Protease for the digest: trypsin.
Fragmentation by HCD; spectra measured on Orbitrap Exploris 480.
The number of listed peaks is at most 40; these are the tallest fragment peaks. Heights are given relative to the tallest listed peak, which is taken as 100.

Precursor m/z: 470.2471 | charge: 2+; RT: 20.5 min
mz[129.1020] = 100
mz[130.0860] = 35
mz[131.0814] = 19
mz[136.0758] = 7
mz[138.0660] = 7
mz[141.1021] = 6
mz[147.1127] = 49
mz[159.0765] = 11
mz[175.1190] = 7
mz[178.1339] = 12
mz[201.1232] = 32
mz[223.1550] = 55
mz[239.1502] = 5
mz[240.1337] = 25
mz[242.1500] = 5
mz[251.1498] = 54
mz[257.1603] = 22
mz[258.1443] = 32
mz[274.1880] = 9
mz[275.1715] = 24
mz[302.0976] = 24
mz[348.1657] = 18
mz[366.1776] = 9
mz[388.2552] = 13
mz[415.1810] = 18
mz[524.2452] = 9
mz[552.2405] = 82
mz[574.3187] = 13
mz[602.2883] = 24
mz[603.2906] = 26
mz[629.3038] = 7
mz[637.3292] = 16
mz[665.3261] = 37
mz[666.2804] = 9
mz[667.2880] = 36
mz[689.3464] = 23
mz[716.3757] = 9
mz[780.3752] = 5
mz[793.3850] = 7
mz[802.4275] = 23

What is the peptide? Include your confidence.
HLDGEIQK 99%

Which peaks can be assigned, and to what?
129.10: y1-H2O
130.09: y1-NH3
147.11: y1
223.16: a2
242.15: int IQ
251.15: b2
257.16: y2-H2O
258.14: y2-NH3
275.17: y2
302.10: int DGE
348.17: b3-H2O
366.18: b3
388.26: y3
415.18: int LDGE
524.25: a5
552.24: b5
574.32: y5
637.33: a6
665.33: b6
689.35: y6
793.39: b7
802.43: y7

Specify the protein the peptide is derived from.
Uncharacterized protein (AXG93_4242s1160, A0A176VVL7), residues 766 to 773 (shared; other genes: 1).

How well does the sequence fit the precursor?
We calculate m/z 470.2483, so the error is -2.7 ppm.

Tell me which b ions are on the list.
b2, b3, b5, b6 and b7.

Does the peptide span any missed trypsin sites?
Count: 0.